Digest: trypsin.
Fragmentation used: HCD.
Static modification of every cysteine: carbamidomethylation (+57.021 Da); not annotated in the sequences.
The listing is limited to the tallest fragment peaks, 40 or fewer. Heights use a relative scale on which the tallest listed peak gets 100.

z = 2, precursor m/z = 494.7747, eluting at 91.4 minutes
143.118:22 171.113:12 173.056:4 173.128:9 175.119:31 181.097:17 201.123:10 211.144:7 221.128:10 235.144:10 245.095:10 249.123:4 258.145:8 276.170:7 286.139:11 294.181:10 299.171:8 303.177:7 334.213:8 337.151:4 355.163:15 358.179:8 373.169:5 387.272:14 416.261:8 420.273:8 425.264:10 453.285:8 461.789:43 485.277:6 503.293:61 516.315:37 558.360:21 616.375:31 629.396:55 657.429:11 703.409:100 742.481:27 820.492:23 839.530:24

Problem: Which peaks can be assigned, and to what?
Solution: 175.119 = y1 +R, 303.177 = y2 +Q, 416.261 = y3 +I, 503.293 = y4 +S, 616.375 = y5 +I, 703.409 = y6 +S, 173.056 = b2 +DG, 286.139 = b3 +L, 373.169 = b4 +S, 355.163 = b4-H2O, 258.145 = a3

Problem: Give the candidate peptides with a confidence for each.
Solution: DGLSISIQR
Posterior probability: 99%
Probably mixed in: M[+15.9949]PLIEVIR/2 at m/z 493.79, with 245.095 = b2, 358.179 = b3, 387.272 = y3, 516.315 = y4, 629.396 = y5, 742.481 = y6, 839.530 = y7